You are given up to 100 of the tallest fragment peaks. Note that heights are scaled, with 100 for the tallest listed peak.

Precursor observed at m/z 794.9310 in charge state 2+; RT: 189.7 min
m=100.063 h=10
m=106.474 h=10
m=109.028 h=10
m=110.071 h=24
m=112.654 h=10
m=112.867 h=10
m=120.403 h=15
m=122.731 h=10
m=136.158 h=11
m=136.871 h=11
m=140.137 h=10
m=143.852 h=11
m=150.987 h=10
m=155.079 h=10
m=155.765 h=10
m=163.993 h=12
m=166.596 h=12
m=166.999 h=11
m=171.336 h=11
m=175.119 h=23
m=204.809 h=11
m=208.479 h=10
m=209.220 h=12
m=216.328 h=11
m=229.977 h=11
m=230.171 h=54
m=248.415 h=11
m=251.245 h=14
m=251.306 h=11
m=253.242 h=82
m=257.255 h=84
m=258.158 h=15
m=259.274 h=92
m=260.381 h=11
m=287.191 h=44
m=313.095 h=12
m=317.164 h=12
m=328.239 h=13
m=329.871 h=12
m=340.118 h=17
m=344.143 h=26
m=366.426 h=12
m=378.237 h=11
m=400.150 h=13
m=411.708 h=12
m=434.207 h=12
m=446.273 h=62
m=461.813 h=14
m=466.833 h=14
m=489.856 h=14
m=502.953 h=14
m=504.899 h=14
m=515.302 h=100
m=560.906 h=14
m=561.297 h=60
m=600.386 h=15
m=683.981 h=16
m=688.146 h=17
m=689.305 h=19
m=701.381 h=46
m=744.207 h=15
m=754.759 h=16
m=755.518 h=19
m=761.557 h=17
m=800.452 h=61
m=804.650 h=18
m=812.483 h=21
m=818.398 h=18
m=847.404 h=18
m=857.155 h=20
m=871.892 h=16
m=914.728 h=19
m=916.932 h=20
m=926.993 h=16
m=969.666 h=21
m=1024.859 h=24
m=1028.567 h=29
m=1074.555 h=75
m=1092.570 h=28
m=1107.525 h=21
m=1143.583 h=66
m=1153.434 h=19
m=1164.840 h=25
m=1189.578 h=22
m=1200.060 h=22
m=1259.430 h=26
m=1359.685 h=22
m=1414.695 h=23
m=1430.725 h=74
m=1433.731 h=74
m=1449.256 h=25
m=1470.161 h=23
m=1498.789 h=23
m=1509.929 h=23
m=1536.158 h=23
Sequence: [TMT6plex]-GIDWVIDDIASR
Confidence: almost certain, 99%
Modified residues: a TMT 6/10/11-plex tag on the N-terminus
Elemental formula: C68[13C]4H114N17[15N]O22
Calculated mass: 1587.8460 Da
Error: +0.9 ppm
Cleavages seen: 8 of 11
Source protein: ADP-ribosylation factor-like protein 2 (MGAL_10B005207, A0A8B6BFP5)
Residues: 168-179
Species: Mytilus galloprovincialis
Neutral mass: 1587.847 Da
Identified fragments:
mz,ion
515.302,b3
1074.555,y9
1143.583,b8
446.273,y4
800.452,b5
561.297,y5
230.171,cleaved tag
701.381,b4
287.191,b1
1028.567,b7
344.143,int IDD
175.119,y1
1189.578,y10

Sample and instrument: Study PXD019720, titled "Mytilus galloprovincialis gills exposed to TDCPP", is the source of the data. The sample was taken from Mytilus galloprovincialis. Sample conditions: run type: fraction series; material: gills; mixed conditions: control, solvent control (acetone) and TDCPP 10 µg/L at 7 and 28 days; extract: high pH reversed-phase peptide fraction; fraction: fraction 4. Protease: trypsin. Spectrometer: LTQ Orbitrap Elite.